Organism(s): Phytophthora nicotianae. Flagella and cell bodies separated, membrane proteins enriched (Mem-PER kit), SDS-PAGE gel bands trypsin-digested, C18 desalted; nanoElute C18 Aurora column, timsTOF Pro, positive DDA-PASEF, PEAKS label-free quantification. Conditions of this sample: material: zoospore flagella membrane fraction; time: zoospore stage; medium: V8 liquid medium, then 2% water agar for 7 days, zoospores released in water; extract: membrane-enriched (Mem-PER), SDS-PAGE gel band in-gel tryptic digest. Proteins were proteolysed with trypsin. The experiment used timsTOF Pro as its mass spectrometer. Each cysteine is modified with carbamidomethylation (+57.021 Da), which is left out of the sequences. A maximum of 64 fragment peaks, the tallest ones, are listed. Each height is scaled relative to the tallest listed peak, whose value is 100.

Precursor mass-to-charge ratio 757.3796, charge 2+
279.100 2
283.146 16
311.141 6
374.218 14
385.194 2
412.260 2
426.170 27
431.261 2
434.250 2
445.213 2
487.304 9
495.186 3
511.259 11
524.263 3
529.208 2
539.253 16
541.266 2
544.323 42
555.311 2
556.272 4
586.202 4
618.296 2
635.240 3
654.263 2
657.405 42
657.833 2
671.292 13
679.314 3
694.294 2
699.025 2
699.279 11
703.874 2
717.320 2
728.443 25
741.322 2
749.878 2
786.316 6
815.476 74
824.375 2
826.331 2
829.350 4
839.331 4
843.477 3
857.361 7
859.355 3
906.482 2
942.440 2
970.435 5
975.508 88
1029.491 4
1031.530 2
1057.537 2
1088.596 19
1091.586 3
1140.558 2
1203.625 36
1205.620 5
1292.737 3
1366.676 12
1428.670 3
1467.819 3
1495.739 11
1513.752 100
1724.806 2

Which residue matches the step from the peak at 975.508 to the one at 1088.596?
The gap amounts to 113.088; the matching residue is leucine or isoleucine (L/I) at residue mass 113.084.

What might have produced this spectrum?
- FYDLCSALGLQAR 99%

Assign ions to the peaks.
374.218 → y3
487.304 → y4
544.323 → y5
657.405 → y6
728.443 → y7
815.476 → y8
975.508 → y9
1088.596 → y10
1203.625 → y11
1366.676 → y12
311.141 → b2
426.170 → b3
539.253 → b4
699.279 → b5
786.316 → b6
857.361 → b7
970.435 → b8
1140.558 → b10
839.331 → b7-18
283.146 → a2
511.259 → a4
671.292 → a5
942.440 → a8
1513.752 → p
279.100 → int(YD)
412.260 → int(LGLQ)

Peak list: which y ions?
y3, y4, y5, y6, y7, y8, y9, y10, y11 and y12.

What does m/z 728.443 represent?
The ion y7 gives the peak at m/z 728.443; it corresponds to the last 7 residues (ALGLQAR), charge 1+.

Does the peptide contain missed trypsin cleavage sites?
The peptide contains none.